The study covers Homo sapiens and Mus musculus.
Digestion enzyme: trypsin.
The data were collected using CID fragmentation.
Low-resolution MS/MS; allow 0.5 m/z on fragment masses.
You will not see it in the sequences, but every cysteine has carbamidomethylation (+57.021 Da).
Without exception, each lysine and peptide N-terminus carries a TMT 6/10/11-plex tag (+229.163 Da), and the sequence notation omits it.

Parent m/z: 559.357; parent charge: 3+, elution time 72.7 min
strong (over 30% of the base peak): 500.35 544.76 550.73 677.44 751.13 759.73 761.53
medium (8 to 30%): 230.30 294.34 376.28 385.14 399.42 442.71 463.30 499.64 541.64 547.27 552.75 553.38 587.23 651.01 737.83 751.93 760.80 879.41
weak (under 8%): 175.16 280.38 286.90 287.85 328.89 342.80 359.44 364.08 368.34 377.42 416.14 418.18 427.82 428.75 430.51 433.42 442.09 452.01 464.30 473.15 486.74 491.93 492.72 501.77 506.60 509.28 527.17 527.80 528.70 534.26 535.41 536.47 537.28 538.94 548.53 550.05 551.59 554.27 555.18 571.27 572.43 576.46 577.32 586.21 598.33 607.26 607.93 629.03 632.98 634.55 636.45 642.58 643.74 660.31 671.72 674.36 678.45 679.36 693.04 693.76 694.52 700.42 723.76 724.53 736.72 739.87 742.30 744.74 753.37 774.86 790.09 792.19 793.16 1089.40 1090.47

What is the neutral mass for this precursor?
1675.049 Da, i.e. (m/z − 1.00728) × 3.

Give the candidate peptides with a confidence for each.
{"KPISDTISK": "99%"}

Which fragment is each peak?
- b1^2, 294.34
- y1, 376.28
- y1 iso1, 377.42
- b3^2, 399.42
- b4^2, 442.71
- y2, 463.30
- y2 iso1, 464.30
- b5^2, 500.35
- b6^2, 550.73
- prec-18^3, 553.38
- y3, 576.46
- y3 iso1, 577.32
- b8^2, 651.01
- y4, 677.44
- y4 iso1, 678.45
- y6, 879.41

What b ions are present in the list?
b1, b3, b4, b5, b6 and b8.